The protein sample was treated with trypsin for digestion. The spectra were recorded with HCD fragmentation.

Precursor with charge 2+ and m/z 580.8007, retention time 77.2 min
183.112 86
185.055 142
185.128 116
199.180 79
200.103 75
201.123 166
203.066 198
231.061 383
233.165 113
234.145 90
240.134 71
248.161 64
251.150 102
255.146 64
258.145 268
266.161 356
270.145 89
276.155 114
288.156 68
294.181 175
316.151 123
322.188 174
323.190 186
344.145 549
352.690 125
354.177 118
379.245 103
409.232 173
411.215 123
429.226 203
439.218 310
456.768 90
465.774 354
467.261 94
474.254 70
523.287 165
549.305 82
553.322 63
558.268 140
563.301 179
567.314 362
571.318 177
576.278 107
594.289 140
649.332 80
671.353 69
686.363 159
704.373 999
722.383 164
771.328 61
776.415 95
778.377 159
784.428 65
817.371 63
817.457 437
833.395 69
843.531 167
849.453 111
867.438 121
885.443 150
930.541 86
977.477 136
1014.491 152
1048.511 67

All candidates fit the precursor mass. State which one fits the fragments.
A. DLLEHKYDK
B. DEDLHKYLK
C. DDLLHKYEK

C

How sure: near certain, 99%
Peak identities: 704.373 (y5) | 344.145 (b3) | 817.457 (y6) | 231.061 (b2) | 567.314 (y4) | 266.161 (internal-HK) | 465.774 (y7++) | 439.218 (y3) | 258.145 (y2-H2O) | 429.226 (internal-HKY) | 203.066 (a2) | 409.232 (y6++) | 523.287 (y8++) | 722.383 (b6) | 686.363 (y5-H2O) | 1014.491 (b8) | 885.443 (b7) | 594.289 (b5) | 558.268 (internal-HKYE) | 352.690 (y5++) | 316.151 (a3) | 867.438 (b7-H2O) | 276.155 (y2) | 576.278 (b5-H2O) | 379.245 (internal-LHK) | 251.150 (internal-LH) | 456.768 (y7-H2O++) | 930.541 (y7) | 549.305 (y4-H2O)